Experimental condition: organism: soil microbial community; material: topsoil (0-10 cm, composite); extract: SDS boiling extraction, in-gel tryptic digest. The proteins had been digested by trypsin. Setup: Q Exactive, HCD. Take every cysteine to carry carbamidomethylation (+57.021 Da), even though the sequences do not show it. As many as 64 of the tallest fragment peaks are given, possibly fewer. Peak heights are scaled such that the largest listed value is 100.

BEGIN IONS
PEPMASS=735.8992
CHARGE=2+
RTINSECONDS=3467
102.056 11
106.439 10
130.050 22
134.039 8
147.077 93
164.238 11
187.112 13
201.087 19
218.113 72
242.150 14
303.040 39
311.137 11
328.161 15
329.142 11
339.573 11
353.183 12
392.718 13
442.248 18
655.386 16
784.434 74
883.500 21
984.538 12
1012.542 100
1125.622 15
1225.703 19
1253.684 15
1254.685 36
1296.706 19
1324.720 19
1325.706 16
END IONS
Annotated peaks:
m/z 147.08: y1
m/z 218.11: y2
m/z 655.39: b6
m/z 784.43: b7
m/z 392.72: b7(2+)
m/z 883.50: b8
m/z 442.25: b8(2+)
m/z 1012.54: b9
m/z 1125.62: b10
m/z 1253.68: b11
m/z 1324.72: b12
m/z 130.05: y1-17
m/z 201.09: y2-17
m/z 328.16: y3-18
m/z 329.14: y3-17
m/z 242.15: internal-LQ
m/z 102.06: imm. E
Peptide: RTVNALEVELQAQ
Assignment confidence: 99%
PTMs: none
Calculated mass: 1469.7838 Da
Bond coverage: 7 of 12
Neutral mass: 1469.784 Da